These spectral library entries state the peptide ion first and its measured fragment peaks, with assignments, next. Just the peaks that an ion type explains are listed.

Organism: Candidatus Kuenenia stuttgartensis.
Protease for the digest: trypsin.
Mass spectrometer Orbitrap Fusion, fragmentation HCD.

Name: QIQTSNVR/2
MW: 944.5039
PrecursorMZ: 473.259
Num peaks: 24
175.120 15 y1
214.156 36 a2
224.141 17 b2-H2O
225.125 10 b2-NH3
230.115 2 internal-QT
242.151 9 b2
257.162 2 y2-NH3
274.189 7 y2
343.684 16 y6-H2O++
352.200 7 b3-H2O
353.184 10 b3-NH3
371.205 3 y3-NH3
388.232 9 y3
458.238 3 y4-NH3
464.256 49 prec-H2O++
475.265 33 y4
558.303 3 y5-H2O
559.286 2 y5-NH3
576.313 76 y5
654.323 2 b6-H2O
686.362 14 y6-H2O
687.344 27 y6-NH3
704.372 100 y6
817.457 9 y7
Posterior probability: 99%

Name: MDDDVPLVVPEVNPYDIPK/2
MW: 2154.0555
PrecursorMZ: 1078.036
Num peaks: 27
129.103 5 y1-H2O
244.167 12 y2
247.076 8 b2
310.214 48 internal-VPL
330.131 6 internal-DDV
346.090 19 internal-DDD
362.103 10 b3
376.152 5 internal-PYD
409.283 24 internal-VPLV
440.216 12 internal-PEVN
445.159 16 internal-DDDV
459.120 5 b4-H2O
477.131 43 b4
489.237 5 internal-PYDI
490.195 4 internal-NPYD
548.205 20 a5
576.199 15 b5
732.396 16 y6
786.338 13 b7
846.439 9 y7
885.406 14 b8
945.508 5 y8
1171.604 100 y10
1270.673 33 y11
1369.740 9 y12
1579.880 31 y14
1580.883 34 y14 13C
Posterior probability: 99%

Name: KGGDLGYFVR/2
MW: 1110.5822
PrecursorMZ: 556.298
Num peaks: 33
120.082 4 F immonium
136.076 3 Y immonium
158.093 2 y1-NH3
168.114 1 b2-H2O
169.098 3 b2-NH3
175.120 12 y1
186.125 4 b2
226.120 2 b3-NH3
230.078 1 internal-GGD
243.146 1 b3
257.162 2 y2-NH3
274.189 2 y2
340.163 2 b4-H2O
341.147 5 b4-NH3
358.174 8 b4
368.162 1 internal-GYF
404.231 3 y3-NH3
421.258 4 y3
443.263 2 a5
471.259 2 b5
547.296 5 prec-H2O++
547.788 19 prec-NH3++
584.322 5 y4
641.344 24 y5
691.345 3 b7
754.429 38 y6
838.414 5 b8
869.457 5 y7
926.478 21 y8
937.484 3 b9
965.489 2 y9-H2O
966.473 1 y9-NH3
983.500 100 y9
Posterior probability: 99%

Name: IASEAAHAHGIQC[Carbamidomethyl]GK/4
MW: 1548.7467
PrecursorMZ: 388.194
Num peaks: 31
129.103 61 y1-H2O
130.087 21 y1-NH3
133.044 9 C(cam) immonium
147.114 30 y1
157.134 46 a2
185.129 21 b2
186.125 15 y2-H2O
204.135 41 y2
270.110 26 internal-ASE-H2O
280.142 45 internal-AAH
288.121 26 internal-ASE
347.140 10 y3-NH3
351.180 20 internal-AAHA
364.167 73 y3
400.199 13 y7++
435.718 11 y8++
436.233 12 internal-HGIQ
474.215 28 y4-H2O
475.200 51 y4-NH3
492.226 32 y4
504.248 48 y9++
539.767 22 y10++
575.286 52 y11++
605.314 12 y5
630.802 19 y12-H2O++
639.807 16 y12++
662.333 86 y6
683.324 23 y13++
799.392 100 y7
870.430 70 y8
1007.489 13 y9
Posterior probability: 99%

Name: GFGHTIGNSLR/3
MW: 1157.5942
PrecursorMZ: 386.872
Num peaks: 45
120.082 100 F immonium
158.093 7 y1-NH3
167.094 22 internal-GH-CO
172.073 2 internal-GN
173.130 7 internal-SL-CO
175.120 36 y1
177.103 72 a2
187.145 5 internal-TI-CO
195.089 65 internal-GH
197.130 3 internal-TI-H2O
201.125 3 internal-SL
205.098 3 b2
215.140 2 internal-TI
234.125 3 a3
239.115 5 internal-HT
241.095 3 internal-GNS-H2O
259.105 4 internal-GNS
264.652 7 y5-H2O++
271.178 5 y2-NH3
278.126 11 internal-GHT-H2O
288.205 15 y2
296.137 20 internal-GHT
342.158 4 internal-FGH
357.226 2 y3-H2O
358.211 3 y3-NH3
371.185 3 a4
375.237 28 y3
399.180 3 b4
440.246 5 y8-H2O++
443.206 3 internal-FGHT
468.757 5 y9-H2O++
472.254 8 y4-NH3
482.217 3 b5-H2O
489.281 17 y4
500.228 4 b5
528.293 4 y5-H2O
529.276 17 y5-NH3
546.303 50 y5
613.312 2 b6
641.377 2 y6-H2O
642.361 7 y6-NH3
659.388 26 y6
742.425 10 y7-H2O
743.406 11 y7-NH3
760.435 43 y7
Posterior probability: 99%